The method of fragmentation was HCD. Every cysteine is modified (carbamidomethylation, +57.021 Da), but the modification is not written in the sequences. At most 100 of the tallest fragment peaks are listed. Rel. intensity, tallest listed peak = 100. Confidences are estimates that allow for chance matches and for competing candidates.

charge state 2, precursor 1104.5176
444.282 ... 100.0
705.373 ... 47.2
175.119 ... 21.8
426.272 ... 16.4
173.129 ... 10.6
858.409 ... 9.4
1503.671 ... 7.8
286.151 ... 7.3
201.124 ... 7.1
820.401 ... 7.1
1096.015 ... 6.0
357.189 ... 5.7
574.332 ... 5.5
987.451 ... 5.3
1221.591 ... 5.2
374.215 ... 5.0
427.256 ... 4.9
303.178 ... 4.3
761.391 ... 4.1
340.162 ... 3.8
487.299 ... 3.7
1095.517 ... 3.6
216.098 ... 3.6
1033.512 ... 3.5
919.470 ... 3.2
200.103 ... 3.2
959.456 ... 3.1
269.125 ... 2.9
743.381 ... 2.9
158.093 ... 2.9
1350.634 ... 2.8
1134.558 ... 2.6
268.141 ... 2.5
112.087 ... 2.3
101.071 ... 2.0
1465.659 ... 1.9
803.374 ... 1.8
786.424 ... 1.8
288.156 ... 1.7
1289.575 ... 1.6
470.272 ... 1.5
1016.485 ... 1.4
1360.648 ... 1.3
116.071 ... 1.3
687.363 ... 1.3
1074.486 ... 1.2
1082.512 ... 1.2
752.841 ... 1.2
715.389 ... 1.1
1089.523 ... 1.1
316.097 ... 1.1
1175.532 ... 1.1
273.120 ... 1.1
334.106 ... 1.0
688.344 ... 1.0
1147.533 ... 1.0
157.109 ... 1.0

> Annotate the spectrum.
[(175.119, "y1 +R"), (303.178, "y2 +Q"), (374.215, "y3 +A"), (487.299, "y4 +L"), (574.332, "y5 +S"), (705.373, "y6 +M"), (820.401, "y7 +D"), (919.470, "y8 +V"), (1033.512, "y9 +N"), (1134.558, "y10 +T"), (1221.591, "y11 +S"), (1350.634, "y12 +E"), (1465.659, "y13 +D"), (201.124, "b2 +SL"), (288.156, "b3 +S"), (743.381, "b7"), (858.409, "b8 +D"), (987.451, "b9 +E"), (1074.486, "b10 +S"), (1175.532, "b11 +T"), (1289.575, "b12 +N"), (1503.671, "b14 +VD"), (157.109, "y1-H2O"), (158.093, "y1-NH3"), (286.151, "y2-NH3"), (357.189, "y3-NH3"), (470.272, "y4-NH3"), (687.363, "y6-H2O"), (688.344, "y6-NH3"), (803.374, "y7-NH3"), (1016.485, "y9-NH3"), (173.129, "a2"), (715.389, "a7"), (959.456, "a9"), (1147.533, "a11"), (1095.517, "prec-H2O²⁺"), (1096.015, "prec-NH3²⁺"), (200.103, "internal AQ"), (216.098, "internal SQ"), (273.120, "internal SQG"), (316.097, "internal DMS-H2O"), (334.106, "internal DMS"), (101.071, "Q immonium"), (112.087, "R-NH3 immonium")]

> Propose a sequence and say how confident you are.
SLSQGNRDESTNVDMSLAQR, confident

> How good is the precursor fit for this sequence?
The mass error is -1.4 ppm, as the calculated m/z is 1104.5191.